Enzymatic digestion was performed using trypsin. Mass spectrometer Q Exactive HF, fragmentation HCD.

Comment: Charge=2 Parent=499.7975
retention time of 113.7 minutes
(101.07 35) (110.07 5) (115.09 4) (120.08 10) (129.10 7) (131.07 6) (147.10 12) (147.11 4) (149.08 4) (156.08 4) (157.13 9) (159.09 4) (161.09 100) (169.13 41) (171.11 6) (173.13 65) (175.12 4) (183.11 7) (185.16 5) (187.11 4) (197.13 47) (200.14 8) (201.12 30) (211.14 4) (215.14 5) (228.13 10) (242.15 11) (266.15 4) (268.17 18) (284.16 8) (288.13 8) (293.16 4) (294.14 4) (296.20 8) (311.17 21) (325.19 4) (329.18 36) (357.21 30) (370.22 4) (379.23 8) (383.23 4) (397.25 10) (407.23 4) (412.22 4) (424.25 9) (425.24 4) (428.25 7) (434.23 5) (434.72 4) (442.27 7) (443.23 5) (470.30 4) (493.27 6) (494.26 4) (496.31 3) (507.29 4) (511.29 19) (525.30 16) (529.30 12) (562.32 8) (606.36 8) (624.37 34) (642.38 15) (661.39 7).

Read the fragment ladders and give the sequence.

The uncharged mass of the precursor at m/z 499.7975 (2+) is 997.580 Da.

y-ion series, C-terminus onward, starting at 19.018 (water plus a proton):
y2 161.09: +142.07 = possibly A + A
y4 357.21: +196.12 = perhaps P + V (order unknown)
y5 470.30: +113.09 = L/I
Step from the last y ion to MH+: 528.29 = a stretch that the mass alone does not identify

With a proton (1.007) as the starting point, the b ladder from the N-terminus reads:
b2 201.12: +200.11 = perhaps L/I + S, or T + V (order unknown)
b3 329.18: +128.06 = Q
b4 428.25: +99.07 = V
b5 529.30: +101.05 = T
b6 642.38: +113.08 = L/I

Combined: (200.11 Da)QVTL(196.12 Da)(142.07 Da). These steps give only the mass of each gap. Mass does not tell L from I, so L stands for either.

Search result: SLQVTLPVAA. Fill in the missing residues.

200.11 = SL (calculated 200.116)
196.12 = PV (calculated 196.121)
142.07 = AA (calculated 142.074)
Its calculated mass is 997.581 Da, and the precursor gives 997.580.

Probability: 99%
Fragment assignments: immonium Q = 101.07; y2 = 161.09; internal PV-CO = 169.13; internal VA = 171.11; a2 = 173.13; b2-H2O = 183.11; internal PV = 197.13; internal QV-CO = 200.14; b2 = 201.12; internal LP = 211.14; internal TL = 215.14; internal QV = 228.13; y3-H2O = 242.15; internal PVA = 268.17; b3-H2O = 311.17; b3 = 329.18; y4 = 357.21; b4 = 428.25; internal LQVT = 442.27; y5 = 470.30; b5-H2O = 511.29; b5 = 529.30; b6-H2O = 624.37; b6 = 642.38